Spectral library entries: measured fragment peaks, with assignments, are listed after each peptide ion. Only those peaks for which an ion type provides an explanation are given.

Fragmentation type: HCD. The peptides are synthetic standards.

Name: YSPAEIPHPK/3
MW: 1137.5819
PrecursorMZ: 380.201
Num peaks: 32
136.076 29 immonium Y
141.102 5 int PA-CO
157.097 1 int SP-CO
169.097 8 int PA
185.092 1 int SP
201.087 1 int AE
223.108 41 a2
226.155 2 y2-H2O
235.119 5 int PH
239.642 4 y4++
244.165 15 y2
251.103 24 b2
296.185 1 y5++
296.836 44 y8+++
298.139 10 int PAE
325.847 2 y9+++
374.198 3 prec-H2O+++
385.172 2 int SPAE
396.224 2 y7++
411.224 4 int PAEI
419.192 1 b4
435.745 4 y8-H2O++
444.750 100 y8++
478.277 23 y4
488.267 11 y9++
530.224 2 b5-H2O
548.232 5 b5
591.361 4 y5
645.335 4 int PAEIPH
702.393 1 y6-H2O
720.404 9 y6
791.441 9 y7
Est. probability: 0.99

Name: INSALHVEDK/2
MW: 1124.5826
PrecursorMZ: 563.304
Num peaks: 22
147.112 7 y1
228.134 26 b2
262.139 23 y2
315.164 7 b3
368.193 8 b4-H2O
386.204 8 b4
391.184 7 y3
449.736 15 y8++
490.251 7 y4
497.754 4 y9-H2O++
506.757 46 y9++
554.295 87 prec-H2O++
554.789 100 prec-NH3++
627.312 16 y5
636.348 6 b6
735.408 5 b7
740.393 27 y6
811.425 11 y7
864.450 16 b8
898.464 44 y8
979.488 6 b9
1012.509 11 y9
Est. probability: 0.90